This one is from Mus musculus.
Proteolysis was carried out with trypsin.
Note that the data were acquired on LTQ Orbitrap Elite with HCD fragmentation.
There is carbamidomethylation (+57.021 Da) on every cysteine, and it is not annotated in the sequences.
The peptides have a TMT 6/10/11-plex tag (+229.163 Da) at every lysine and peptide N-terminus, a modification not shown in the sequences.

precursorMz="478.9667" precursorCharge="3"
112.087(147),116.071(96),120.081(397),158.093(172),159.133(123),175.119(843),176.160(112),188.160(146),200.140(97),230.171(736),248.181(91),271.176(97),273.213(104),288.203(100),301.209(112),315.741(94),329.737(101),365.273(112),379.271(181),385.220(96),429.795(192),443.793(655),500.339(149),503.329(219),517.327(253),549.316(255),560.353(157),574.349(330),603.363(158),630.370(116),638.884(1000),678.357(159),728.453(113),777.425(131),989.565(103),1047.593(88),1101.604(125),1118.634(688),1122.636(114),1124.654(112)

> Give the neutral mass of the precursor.
It is 1433.878 Da, since (m/z − 1.00728) × 3 gives that value.

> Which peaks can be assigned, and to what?
y1+ = 175.12 | y2+ = 288.20 | y4+ = 549.32 | y5+ = 678.36 | y6+ = 777.43 | b1+ = 301.21 | b2++ = 329.74 | b3++ = 379.27 | b4++ = 443.79 | b5++ = 517.33 | b6++ = 574.35 | y1-NH3+ = 158.09 | y2-NH3+ = 271.18 | y3-NH3+ = 385.22 | a1+ = 273.21 | immonium R-NH3 = 112.09 | immonium F = 120.08 | tag ion = 230.17

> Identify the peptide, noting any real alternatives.
AKVEFNIR
Chance of being right: 99%

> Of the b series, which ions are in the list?
b1, b2, b3, b4, b5 and b6.

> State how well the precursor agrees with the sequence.
Expected m/z 478.9660; deviation +1.6 ppm.

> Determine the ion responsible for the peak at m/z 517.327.
The signal at m/z 517.327 is annotated b5++: the first 5 residues (AKVEF), charge 2+.

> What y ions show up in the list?
y1, y2, y4, y5 and y6.